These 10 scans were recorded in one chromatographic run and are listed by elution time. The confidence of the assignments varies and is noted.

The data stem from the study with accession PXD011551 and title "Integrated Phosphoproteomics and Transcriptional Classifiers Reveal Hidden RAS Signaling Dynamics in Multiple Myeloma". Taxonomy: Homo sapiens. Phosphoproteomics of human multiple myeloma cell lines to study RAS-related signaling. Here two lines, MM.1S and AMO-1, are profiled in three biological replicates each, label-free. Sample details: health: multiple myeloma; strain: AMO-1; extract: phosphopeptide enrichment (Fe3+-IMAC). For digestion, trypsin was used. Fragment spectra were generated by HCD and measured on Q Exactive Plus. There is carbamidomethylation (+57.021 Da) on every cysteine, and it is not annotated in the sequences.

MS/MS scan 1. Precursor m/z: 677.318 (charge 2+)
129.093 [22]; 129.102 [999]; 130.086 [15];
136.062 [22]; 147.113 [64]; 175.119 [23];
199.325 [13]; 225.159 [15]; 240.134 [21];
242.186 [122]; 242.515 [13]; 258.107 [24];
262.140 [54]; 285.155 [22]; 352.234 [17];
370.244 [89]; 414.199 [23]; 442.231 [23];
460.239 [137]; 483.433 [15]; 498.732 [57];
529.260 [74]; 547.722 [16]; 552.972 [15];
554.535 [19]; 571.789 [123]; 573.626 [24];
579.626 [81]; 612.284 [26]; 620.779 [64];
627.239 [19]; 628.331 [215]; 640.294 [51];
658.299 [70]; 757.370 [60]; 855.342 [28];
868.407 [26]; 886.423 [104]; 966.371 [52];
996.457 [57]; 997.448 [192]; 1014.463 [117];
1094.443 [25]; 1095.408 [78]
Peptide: IKQEVES[Phospho]PTDK (prob. 99%)
Chemical formula: C54H93N14O24P
Explained intensity: 74%
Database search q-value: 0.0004
Peaks accounted for: 129.102: y1-H2O; 130.086: y1-NH3; 147.113: y1; 225.159: b2-NH3; 242.186: b2; 258.107: int QE; 262.140: y2; 352.234: b3-H2O; 370.244: b3; 442.231: y4-H2O; 460.239: y4; 529.260: y5-H3PO4; 547.722: y9-H2O 2+; 571.789: y10-H3PO4 2+; 620.779: y10 2+; 627.239: y5; 628.331: parent-H3PO4 2+; 658.299: y6-H3PO4; 757.370: y7-H3PO4; 855.342: y7; 886.423: y8-H3PO4; 1014.463: y9-H3PO4; 1094.443: y9-H2O

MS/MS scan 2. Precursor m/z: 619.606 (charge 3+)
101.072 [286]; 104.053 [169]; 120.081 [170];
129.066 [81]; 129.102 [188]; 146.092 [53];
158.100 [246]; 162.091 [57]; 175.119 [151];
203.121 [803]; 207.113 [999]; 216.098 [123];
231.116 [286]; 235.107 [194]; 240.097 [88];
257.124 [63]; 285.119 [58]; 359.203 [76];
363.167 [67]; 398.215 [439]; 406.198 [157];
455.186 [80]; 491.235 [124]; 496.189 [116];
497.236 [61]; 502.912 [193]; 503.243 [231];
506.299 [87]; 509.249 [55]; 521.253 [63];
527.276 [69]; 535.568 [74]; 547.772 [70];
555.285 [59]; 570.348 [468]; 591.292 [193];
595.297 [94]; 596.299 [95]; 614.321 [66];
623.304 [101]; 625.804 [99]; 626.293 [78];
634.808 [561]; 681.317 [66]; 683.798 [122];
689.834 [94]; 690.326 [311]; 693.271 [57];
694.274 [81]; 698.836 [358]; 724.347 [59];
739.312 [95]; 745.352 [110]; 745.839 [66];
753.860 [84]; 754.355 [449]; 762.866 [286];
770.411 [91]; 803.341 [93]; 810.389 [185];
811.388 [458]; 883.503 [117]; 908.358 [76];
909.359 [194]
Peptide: SFQQSSLSRDS[Phospho]QGHGR (prob. 75%); SFQQSSLS[Phospho]RDSQGHGR (prob. 25%)
Too few site-determining ions to place the modification firmly.
Peaks accounted for for the leading candidate: 101.072: Q immonium; 120.081: F immonium; 175.119: y1; 207.113: a2; 235.107: b2; 363.167: b3; 491.235: y9-H3PO4 2+; 547.772: y10-H3PO4 2+; 591.292: y11-H3PO4 2+; 623.304: y6-H3PO4; 634.808: y12-H3PO4 2+; 683.798: y12 2+; 698.836: y13-H3PO4 2+; 739.312: y13-NH3 2+; 762.866: y14-H3PO4 2+; 803.341: y14-NH3 2+

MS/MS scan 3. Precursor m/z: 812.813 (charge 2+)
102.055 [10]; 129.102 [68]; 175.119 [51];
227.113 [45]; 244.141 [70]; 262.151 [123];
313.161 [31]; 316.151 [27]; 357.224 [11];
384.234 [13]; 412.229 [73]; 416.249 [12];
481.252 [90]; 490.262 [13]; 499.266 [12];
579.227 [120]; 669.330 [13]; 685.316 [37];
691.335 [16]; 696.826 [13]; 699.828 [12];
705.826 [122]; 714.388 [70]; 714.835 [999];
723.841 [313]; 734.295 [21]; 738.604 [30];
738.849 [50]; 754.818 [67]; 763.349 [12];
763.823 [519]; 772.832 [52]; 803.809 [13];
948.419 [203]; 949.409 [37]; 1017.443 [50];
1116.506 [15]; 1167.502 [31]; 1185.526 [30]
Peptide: SRS[Phospho]VS[Phospho]PCSNVESR (prob. 95%)
Chemical formula: C56H99N21O29P2S
Explained intensity: 39%
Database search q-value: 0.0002
Peaks accounted for: 102.055: E immonium; 175.119: y1; 227.113: b2-NH3; 244.141: b2; 262.151: y2; 313.161: b3-H3PO4; 316.151: int VES; 412.229: b4-H3PO4; 490.262: y4; 579.227: b5-H3PO4; 691.335: y6; 763.823: parent-H3PO4 2+; 803.809: parent-H2O 2+; 948.419: y8; 1017.443: y9-H3PO4; 1116.506: y10-H3PO4

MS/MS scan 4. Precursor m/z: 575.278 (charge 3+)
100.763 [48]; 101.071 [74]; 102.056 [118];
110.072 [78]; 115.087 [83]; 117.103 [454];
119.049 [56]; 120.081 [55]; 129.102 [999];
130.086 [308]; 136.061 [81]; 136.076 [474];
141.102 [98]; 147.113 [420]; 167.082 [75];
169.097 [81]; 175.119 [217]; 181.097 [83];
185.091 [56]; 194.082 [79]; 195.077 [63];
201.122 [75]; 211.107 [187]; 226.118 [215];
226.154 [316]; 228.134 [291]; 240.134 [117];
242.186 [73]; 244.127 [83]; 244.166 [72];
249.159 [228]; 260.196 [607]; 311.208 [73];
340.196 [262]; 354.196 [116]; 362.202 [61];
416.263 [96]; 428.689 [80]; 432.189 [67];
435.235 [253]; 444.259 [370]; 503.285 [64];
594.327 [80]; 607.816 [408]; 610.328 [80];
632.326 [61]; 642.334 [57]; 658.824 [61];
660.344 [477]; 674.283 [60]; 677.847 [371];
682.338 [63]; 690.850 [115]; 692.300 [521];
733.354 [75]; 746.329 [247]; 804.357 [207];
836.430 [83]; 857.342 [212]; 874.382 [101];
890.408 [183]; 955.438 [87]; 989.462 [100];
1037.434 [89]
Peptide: VQTT[Phospho]PKVEEEQDLK (prob. 70%); VQT[Phospho]TPKVEEEQDLK (prob. 25%)
Too few site-determining ions to place the modification firmly.
Peaks accounted for for the leading candidate: 101.071: Q immonium; 102.056: E immonium; 129.102: y1-H2O; 130.086: y1-NH3; 147.113: y1; 211.107: b2-NH3; 228.134: b2; 242.186: y2-H2O; 260.196: y2; 503.285: y4; 607.816: y10 2+; 632.326: y5; 804.357: y13-NH3 2+; 890.408: y7

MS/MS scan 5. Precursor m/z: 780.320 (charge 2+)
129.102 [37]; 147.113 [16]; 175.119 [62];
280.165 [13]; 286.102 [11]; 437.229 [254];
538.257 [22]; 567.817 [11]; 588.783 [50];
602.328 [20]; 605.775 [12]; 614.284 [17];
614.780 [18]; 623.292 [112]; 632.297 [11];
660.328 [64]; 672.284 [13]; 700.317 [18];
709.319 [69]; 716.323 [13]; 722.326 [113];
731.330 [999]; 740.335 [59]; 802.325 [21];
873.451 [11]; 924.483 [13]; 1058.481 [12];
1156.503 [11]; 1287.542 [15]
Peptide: TDS[Phospho]TSDGRPAWMR (prob. 90%); T[Phospho]DSTSDGRPAWMR (prob. 5%)
Too few site-determining ions to place the modification firmly.
Chemical formula: C60H95N20O25PS
Explained intensity: 79%
Peaks accounted for for the leading candidate: 175.119: y1; 286.102: b3-H3PO4; 437.229: y7 2+; 538.257: y9 2+; 588.783: y10 2+; 623.292: y11-H3PO4 2+; 660.328: y5; 672.284: y11 2+; 731.330: parent-H3PO4 2+; 802.325: b8-H3PO4; 873.451: y7; 1058.481: y9-NH3; 1156.503: b11-H3PO4; 1287.542: b12-H3PO4

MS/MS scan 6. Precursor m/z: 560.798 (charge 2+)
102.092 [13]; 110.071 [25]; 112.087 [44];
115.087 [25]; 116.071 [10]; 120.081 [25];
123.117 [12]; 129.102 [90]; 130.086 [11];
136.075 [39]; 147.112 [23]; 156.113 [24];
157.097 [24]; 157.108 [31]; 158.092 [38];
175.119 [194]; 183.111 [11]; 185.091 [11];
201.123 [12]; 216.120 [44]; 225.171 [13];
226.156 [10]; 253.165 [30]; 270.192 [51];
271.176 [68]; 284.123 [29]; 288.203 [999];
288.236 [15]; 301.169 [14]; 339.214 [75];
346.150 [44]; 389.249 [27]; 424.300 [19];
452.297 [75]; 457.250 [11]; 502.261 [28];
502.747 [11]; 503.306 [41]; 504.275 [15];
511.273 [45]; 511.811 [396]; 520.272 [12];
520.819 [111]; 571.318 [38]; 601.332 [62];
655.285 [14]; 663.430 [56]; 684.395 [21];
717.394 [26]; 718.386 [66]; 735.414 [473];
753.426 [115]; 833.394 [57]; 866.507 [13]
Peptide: RLS[Phospho]LPADIR (prob. 99%)
Chemical formula: C45H82N15O16P
Explained intensity: 72%
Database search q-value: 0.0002
Peaks accounted for: 112.087: R-NH3 immonium; 157.108: y1-H2O; 158.092: y1-NH3; 175.119: y1; 253.165: b2-NH3; 270.192: b2; 271.176: y2-NH3; 284.123: int PAD; 288.203: y2; 339.214: b3-H3PO4; 452.297: b4-H3PO4; 511.811: parent-H3PO4 2+; 571.318: y5; 735.414: b7-H3PO4; 753.426: y7-H3PO4; 833.394: b7; 866.507: y8-H3PO4

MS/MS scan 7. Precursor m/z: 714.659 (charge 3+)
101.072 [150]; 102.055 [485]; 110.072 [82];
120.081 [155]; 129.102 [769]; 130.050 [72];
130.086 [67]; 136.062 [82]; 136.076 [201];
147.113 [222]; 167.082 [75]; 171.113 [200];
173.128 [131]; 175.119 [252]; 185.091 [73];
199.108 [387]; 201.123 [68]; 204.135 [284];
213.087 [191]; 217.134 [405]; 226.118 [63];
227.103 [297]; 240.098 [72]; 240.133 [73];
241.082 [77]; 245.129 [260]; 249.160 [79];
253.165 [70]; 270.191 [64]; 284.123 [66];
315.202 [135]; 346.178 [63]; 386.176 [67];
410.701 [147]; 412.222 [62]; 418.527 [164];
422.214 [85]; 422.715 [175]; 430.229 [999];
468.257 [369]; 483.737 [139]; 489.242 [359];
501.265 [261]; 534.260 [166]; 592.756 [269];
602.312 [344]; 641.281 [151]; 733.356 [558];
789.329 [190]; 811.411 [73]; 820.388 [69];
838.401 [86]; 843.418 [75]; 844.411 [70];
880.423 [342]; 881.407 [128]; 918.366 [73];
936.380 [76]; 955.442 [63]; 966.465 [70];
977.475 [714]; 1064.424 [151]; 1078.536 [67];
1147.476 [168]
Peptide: LRES[Phospho]PGSEQTPFMTAPEGK (prob. 99%)
Chemical formula: C88H141N24O34PS
Explained intensity: 72%
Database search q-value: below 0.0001
Peaks accounted for: 101.072: Q immonium; 102.055: E immonium; 120.081: F immonium; 129.102: y1-H2O; 130.086: y1-NH3; 147.113: y1; 171.113: int TP-CO; 199.108: int TP; 204.135: y2; 217.134: int PF-CO; 227.103: int PE; 245.129: int PF; 253.165: b2-NH3; 270.191: b2; 284.123: int PEG; 346.178: int TPF; 412.222: y4-H2O; 430.229: y4; 468.257: b4-H3PO4; 483.737: b9-H3PO4 2+; 489.242: y9 2+; 501.265: y5; 534.260: b10-H3PO4 2+; 602.312: y6; 733.356: y7; 789.329: b7-H2O; 838.401: b8-H3PO4; 880.423: y8; 918.366: b8-H2O; 936.380: b8; 966.465: b9-H3PO4; 977.475: y9; 1078.536: y10; 1147.476: b10-H2O

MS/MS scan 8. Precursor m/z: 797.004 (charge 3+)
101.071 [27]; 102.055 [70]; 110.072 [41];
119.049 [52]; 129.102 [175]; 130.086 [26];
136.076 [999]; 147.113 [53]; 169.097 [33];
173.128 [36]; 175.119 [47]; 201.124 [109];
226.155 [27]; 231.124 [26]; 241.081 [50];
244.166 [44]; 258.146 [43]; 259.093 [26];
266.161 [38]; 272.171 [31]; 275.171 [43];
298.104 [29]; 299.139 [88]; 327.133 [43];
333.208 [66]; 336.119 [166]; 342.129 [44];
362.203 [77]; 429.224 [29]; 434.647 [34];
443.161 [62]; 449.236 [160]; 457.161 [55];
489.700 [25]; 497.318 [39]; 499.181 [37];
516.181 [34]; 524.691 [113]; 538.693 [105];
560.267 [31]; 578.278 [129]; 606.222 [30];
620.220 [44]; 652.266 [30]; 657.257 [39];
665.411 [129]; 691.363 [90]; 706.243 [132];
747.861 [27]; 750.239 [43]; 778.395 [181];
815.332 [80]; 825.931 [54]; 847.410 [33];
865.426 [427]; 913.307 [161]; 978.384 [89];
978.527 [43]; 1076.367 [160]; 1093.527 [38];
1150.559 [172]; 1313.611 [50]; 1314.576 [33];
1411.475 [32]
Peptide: KHS[Phospho]SDDYYYGDISSLESSQK (prob. 55%); KHSS[Phospho]DDYYYGDISSLESSQK (prob. 45%)
Too few site-determining ions to place the modification firmly.
Peaks accounted for for the leading candidate: 101.071: Q immonium; 102.055: E immonium; 110.072: H immonium; 129.102: y1-H2O; 130.086: y1-NH3; 136.076: Y immonium; 147.113: y1; 173.128: int IS-CO; 201.124: int IS; 258.146: y2-NH3; 266.161: b2; 275.171: y2; 299.139: int YY-CO; 327.133: int YY; 336.119: int YGD; 362.203: y3; 449.236: y4; 457.161: b7 2+; 489.700: b8-H3PO4 2+; 499.181: int YYGD; 538.693: b8 2+; 560.267: y5-H2O; 578.278: y5; 620.220: b9 2+; 652.266: b6-H3PO4; 657.257: b11-H3PO4 2+; 691.363: y6; 706.243: b11 2+; 750.239: b6; 778.395: y7; 815.332: b7-H3PO4; 847.410: y8-H2O; 865.426: y8; 913.307: b7; 978.384: b8-H3PO4; 1076.367: b8; 1093.527: y10; 1150.559: y11; 1313.611: y12; 1411.475: b11

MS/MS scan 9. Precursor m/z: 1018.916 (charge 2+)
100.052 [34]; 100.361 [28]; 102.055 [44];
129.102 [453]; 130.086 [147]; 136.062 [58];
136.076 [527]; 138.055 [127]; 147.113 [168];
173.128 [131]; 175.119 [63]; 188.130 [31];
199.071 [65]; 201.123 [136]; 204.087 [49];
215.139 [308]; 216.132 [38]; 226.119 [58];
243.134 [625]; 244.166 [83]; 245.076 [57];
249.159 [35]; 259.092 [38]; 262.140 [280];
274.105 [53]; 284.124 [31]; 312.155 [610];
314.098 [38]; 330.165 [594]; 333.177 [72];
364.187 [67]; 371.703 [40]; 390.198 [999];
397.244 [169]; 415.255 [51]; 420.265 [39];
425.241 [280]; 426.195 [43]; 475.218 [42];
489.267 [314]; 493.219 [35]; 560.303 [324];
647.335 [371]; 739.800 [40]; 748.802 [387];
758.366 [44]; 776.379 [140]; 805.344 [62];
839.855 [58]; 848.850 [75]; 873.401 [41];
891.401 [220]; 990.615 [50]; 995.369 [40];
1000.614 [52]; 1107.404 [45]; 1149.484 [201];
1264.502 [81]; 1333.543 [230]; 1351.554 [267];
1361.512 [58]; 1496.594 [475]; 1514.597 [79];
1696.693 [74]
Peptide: LESLYS[Phospho]DEEDESAVGADK (prob. 99%)
Chemical formula: C81H126N19O40P
Explained intensity: 80%
Peaks accounted for: 102.055: E immonium; 129.102: y1-H2O; 130.086: y1-NH3; 136.076: Y immonium; 147.113: y1; 173.128: int SL-CO; 201.123: int SL; 215.139: a2; 243.134: b2; 245.076: int DE; 259.092: int EE; 262.140: y2; 312.155: b3-H2O; 330.165: b3; 333.177: y3; 364.187: int SLY; 390.198: y4; 425.241: b4-H2O; 489.267: y5; 560.303: y6; 647.335: y7; 748.802: y14-H3PO4 2+; 758.366: y8-H2O; 776.379: y8; 805.344: y15-H3PO4 2+; 873.401: y9-H2O; 891.401: y9; 1149.484: y11; 1333.543: y13-H3PO4; 1496.594: y14-H3PO4

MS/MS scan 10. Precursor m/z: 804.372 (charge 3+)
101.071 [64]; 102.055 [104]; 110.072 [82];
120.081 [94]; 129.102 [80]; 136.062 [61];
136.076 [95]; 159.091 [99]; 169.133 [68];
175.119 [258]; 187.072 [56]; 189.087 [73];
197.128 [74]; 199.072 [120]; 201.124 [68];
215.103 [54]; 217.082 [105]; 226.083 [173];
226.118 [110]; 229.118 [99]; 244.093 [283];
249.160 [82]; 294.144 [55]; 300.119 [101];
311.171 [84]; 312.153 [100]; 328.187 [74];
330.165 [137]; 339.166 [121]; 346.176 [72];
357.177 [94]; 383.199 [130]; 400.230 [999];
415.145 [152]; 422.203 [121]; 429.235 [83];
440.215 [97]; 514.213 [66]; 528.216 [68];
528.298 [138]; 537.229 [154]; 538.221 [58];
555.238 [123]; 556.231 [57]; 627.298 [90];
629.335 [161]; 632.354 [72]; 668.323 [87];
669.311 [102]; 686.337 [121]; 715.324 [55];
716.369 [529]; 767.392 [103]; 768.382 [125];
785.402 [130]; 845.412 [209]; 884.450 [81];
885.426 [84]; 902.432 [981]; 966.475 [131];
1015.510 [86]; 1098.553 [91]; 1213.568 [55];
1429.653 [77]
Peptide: ENLTDLVVDTDT[Phospho]LGESTQPQR (prob. 90%); ENLTDLVVDT[Phospho]DTLGESTQPQR (prob. 10%)
Too few site-determining ions to place the modification firmly.
Chemical formula: C96H160N27O43P
Explained intensity: 73%
Peaks accounted for for the leading candidate: 101.071: Q immonium; 102.055: a1; 175.119: y1; 187.072: int GE; 189.087: int ST; 199.072: int TD-H2O; 201.124: int DL-CO; 215.103: int VD; 217.082: int TD; 226.083: b2-H2O; 226.118: int QP; 229.118: int DL; 244.093: b2; 312.153: int LTD-H2O; 328.187: int DLV; 330.165: int LTD; 339.166: b3-H2O; 357.177: b3; 383.199: y3-NH3; 400.230: y3; 429.235: int TDLV; 440.215: b4-H2O; 555.238: b5-H2O; 629.335: y5; 668.323: b6-H2O; 669.311: b6-NH3; 686.337: b6; 715.324: y13-H3PO4 2+; 716.369: y6; 767.392: b7-H2O; 768.382: b7-NH3; 785.402: b7; 845.412: y7; 902.432: y8; 1015.510: y9; 1098.553: y10-H3PO4; 1429.653: y13-H3PO4